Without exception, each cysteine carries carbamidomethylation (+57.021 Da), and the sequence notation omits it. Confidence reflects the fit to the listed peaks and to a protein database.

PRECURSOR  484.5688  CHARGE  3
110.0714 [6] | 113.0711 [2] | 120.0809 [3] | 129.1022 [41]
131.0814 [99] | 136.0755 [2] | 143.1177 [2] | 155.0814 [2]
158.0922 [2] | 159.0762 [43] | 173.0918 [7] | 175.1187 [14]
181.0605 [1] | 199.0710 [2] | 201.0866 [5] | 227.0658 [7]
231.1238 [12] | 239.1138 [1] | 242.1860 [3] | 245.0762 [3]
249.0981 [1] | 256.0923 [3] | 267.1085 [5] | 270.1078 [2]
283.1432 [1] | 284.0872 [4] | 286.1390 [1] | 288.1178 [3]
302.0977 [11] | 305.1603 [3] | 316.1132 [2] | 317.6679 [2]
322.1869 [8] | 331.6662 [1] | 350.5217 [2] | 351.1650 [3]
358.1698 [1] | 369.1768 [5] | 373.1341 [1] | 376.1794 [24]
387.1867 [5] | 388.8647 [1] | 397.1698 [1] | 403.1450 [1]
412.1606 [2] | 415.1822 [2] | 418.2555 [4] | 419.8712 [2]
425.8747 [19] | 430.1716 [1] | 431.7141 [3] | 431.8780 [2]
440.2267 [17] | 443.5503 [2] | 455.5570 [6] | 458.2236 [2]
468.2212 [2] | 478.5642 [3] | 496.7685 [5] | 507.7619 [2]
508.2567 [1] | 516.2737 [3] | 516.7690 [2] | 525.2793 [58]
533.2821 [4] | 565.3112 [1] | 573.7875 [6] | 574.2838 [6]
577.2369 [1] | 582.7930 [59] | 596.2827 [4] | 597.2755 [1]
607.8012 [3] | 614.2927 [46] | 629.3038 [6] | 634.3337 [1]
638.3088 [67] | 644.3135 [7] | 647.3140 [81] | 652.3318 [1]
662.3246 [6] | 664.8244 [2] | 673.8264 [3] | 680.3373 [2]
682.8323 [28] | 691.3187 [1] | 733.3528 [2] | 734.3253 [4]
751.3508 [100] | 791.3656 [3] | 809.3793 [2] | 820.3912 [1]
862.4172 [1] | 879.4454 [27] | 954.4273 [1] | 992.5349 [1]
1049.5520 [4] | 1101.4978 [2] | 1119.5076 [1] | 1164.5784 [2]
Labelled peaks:
- 175.1187: y1 +R
- 322.1869: y2 +F
- 614.2927: y4 +EY
- 751.3508: y5 +H
- 376.1794: y5^2
- 879.4454: y6 +K
- 440.2267: y6^2
- 992.5349: y7 +L
- 496.7685: y7^2
- 1049.5520: y8 +G
- 525.2793: y8^2
- 1164.5784: y9 +D
- 582.7930: y9^2
- 388.8647: y9^3
- 647.3140: y10^2 +E
- 431.8780: y10^3
- 682.8323: y11^2 +A
- 455.5570: y11^3
- 159.0762: b2 +SA
- 288.1178: b3 +E
- 403.1450: b4 +D
- 158.0922: y1-NH3
- 305.1603: y2-NH3
- 468.2212: y3-NH3
- 596.2827: y4-H2O
- 734.3253: y5-NH3
- 862.4172: y6-NH3
- 431.7141: y6-NH3^2
- 516.2737: y8-H2O^2
- 516.7690: y8-NH3^2
- 573.7875: y9-H2O^2
- 574.2838: y9-NH3^2
- 638.3088: y10-H2O^2
- 673.8264: y11-H2O^2
- 270.1078: b3-H2O
- 820.3912: b8-H2O
- 131.0814: a2
- 478.5642: prec-H2O^3
- 173.0918: internal AE-CO
- 201.0866: internal AE
- 227.0658: internal ED-H2O
- 239.1138: internal HE-CO
- 242.1860: internal LK
- 245.0762: internal ED
- 249.0981: internal HE-H2O
- 267.1085: internal HE
- 284.0872: internal EDG-H2O
- 286.1390: internal DGL
- 302.0977: internal EDG
- 316.1132: internal AED
- 373.1341: internal AEDG
- 412.1606: internal HEY-H2O
- 415.1822: internal EDGL
- 430.1716: internal HEY
- 577.2369: internal HEYF
- 110.0714: imm(H)
- 120.0809: imm(F)
- 136.0755: imm(Y)
Call: SAEDGLKHEYFR
Confidence in the match: confident, 99%
Modifications: none
Precursor error: +0.3 ppm
Share of listed intensity explained: 83%

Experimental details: organism=Homo sapiens. Acquired with HCD fragmentation.